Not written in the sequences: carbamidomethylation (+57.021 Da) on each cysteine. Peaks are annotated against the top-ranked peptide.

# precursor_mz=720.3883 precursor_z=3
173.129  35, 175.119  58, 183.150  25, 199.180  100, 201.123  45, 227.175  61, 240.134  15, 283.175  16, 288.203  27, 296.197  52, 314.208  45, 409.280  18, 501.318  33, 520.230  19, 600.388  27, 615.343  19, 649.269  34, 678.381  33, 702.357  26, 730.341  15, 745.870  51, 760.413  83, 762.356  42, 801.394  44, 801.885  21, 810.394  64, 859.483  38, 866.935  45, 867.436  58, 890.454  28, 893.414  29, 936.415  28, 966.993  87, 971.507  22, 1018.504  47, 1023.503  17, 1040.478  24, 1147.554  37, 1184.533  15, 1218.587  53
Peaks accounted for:
mz,ion
199.180,a2
966.993,y19²⁺
810.394,y16²⁺
227.175,b2
175.119,y1
867.436,y17²⁺+i
1218.587,y12
296.197,b3-H2O
745.870,y15²⁺
1018.504,y10
866.935,y17²⁺
201.123,internal LS
314.208,b3
801.394,y16-H2O²⁺
762.356,y7
1147.554,y11
173.129,internal LS-CO
649.269,y6
890.454,y8
702.357,y14²⁺
801.885,y16-NH3²⁺
520.230,y5
409.280,b4-H2O
Best candidate: ILSLIESGKAEGAKLECGGAR [high]
Mods: only the fixed ones
Formula: C91H159N27O31S
Calculated mass: 2158.1416 Da
Bonds covered: 14 of 20
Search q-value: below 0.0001
Order not shown by the fragments: G8-K9, G12-A13, C17-A20

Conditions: Organism(s): Dreissena polymorpha. The digest was prepared with trypsin. The instrument was Q Exactive.